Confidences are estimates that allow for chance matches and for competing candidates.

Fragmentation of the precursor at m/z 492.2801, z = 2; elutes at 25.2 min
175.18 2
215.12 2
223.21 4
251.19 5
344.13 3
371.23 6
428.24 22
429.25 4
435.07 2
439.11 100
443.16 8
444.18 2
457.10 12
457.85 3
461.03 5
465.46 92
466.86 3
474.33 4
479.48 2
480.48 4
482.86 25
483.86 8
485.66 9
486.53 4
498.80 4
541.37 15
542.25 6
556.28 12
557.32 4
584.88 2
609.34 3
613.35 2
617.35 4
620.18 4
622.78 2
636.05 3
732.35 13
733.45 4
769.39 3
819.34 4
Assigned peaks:
175.18 y1
371.23 y3
428.24 y4
541.37 y5
769.39 y7
215.12 b2
344.13 b3
443.16 b4
556.28 b5
613.35 b6
429.25 y4 13C
444.18 b4 13C
542.25 y5 13C
557.32 b5 13C
Best hit: VDEVIGPVR
Probability correct: 0.99
PTMs: none | Precursor mass error: +0.9 ppm | Bonds covered: 6 of 8 | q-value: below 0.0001 | Protein: Pyridoxal phosphate homeostasis protein (B2M23_09955, A0AAC9QUB6) | Position in protein: 58-66 | Order not shown by the fragments: V1-D2, P7-V8

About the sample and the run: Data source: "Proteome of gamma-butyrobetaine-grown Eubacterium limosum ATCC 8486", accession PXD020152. Organism: Eubacterium limosum. The digesting enzyme was trypsin. For these measurements the instrument was Orbitrap Fusion. Fragment m/z values are accurate only to about 0.5.